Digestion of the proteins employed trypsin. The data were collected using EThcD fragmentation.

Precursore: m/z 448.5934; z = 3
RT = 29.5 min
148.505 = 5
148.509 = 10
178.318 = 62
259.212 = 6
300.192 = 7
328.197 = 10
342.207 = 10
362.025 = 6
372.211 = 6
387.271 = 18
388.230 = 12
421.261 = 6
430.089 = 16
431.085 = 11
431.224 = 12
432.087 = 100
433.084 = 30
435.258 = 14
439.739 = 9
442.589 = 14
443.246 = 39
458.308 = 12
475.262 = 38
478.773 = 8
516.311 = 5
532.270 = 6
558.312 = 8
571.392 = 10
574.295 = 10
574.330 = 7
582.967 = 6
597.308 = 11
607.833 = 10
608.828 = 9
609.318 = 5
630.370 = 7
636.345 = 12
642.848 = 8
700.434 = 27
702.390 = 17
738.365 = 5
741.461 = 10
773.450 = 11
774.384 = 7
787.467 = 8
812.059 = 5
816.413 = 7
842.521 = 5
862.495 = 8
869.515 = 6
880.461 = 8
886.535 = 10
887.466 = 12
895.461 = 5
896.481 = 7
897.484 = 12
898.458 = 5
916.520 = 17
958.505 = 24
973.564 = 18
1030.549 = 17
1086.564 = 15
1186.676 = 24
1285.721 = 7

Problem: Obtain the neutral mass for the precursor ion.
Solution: Computed: 1342.758 Da. Method: (m/z − 1.00728) × 3.

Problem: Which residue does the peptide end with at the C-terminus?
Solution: Arginine, written R.

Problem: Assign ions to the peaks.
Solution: 388.230 is y3, 475.262 is y4, 574.330 is y5, 372.211 is z3, 558.312 is z5, 774.384 is z7, 887.466 is z8, 958.505 is z9, 1086.564 is z10, 607.833 is z11 2+, 342.207 is b6 2+, 869.515 is b8, 435.258 is b8 2+, 478.773 is b9 2+, 259.212 is c2, 387.271 is c3, 458.308 is c4, 571.392 is c5, 700.434 is c6, 787.467 is c7, 886.535 is c8, 973.564 is c9, 1186.676 is c11, 443.246 is y8-H2O 2+, 442.589 is prec-H2O 3+, 328.197 is KQA internal

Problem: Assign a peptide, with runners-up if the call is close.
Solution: LKQALESVSNVR (prob. 99%)

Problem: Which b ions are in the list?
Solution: b6, b8 and b9.

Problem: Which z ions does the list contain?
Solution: z3, z5, z7, z8, z9, z10 and z11.